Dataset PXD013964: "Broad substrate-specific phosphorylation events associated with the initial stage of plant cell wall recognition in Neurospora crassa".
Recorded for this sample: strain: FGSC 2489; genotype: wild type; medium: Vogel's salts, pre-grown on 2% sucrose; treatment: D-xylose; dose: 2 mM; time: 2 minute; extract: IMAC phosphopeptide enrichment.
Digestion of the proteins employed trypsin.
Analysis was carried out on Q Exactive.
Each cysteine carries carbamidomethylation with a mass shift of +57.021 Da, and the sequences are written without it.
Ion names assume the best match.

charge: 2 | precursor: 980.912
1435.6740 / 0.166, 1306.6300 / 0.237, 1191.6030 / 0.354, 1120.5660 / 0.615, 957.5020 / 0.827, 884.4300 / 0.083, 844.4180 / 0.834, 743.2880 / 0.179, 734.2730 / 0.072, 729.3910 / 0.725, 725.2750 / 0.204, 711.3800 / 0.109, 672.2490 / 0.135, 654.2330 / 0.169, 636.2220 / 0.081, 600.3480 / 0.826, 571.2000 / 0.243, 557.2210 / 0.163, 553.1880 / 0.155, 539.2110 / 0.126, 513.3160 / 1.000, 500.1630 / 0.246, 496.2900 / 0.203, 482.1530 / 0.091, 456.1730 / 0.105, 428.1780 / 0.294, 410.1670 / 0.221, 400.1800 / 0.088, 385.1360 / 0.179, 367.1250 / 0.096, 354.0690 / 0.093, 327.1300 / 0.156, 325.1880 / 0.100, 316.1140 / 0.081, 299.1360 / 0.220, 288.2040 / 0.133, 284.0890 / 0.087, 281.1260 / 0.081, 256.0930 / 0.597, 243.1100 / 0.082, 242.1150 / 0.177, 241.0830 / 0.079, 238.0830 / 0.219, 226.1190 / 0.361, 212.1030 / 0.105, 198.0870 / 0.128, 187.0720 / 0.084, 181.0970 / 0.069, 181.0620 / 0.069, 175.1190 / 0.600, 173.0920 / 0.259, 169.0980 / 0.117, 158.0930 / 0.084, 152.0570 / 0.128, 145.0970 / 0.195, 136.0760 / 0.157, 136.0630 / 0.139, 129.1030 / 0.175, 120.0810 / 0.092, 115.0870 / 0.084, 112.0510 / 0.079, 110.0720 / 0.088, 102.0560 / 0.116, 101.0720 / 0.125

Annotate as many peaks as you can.
175.12 is y1 +R, 288.20 is y2 +L, 513.32 is y4 +PQ, 600.35 is y5 +S, 729.39 is y6 +E, 844.42 is y7 +D, 957.50 is y8 +L, 1120.57 is y9 +Y, 1191.60 is y10 +A, 1306.63 is y11 +D, 1435.67 is y12 +E, 173.09 is b2 +TA, 158.09 is y1-NH3, 496.29 is y4-NH3, 711.38 is y6-H2O, 242.12 is b3-H3PO4, 299.14 is b4-H3PO4, 428.18 is b5-H3PO4, 557.22 is b6-H3PO4, 672.25 is b7-H3PO4, 743.29 is b8-H3PO4, 145.10 is a2, 187.07 is internal GE, 226.12 is internal PQ, 316.11 is internal GEE, 354.07 is internal S(ph)GE, 101.07 is Imm-Q, 102.06 is Imm-E, 136.08 is Imm-Y

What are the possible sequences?
* TAS(ph)GEEDAYLDESPQLR, probability 0.98

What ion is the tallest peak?
m/z 513.3160 is due to y4, that is, the last 4 residues (PQLR), charge 1+.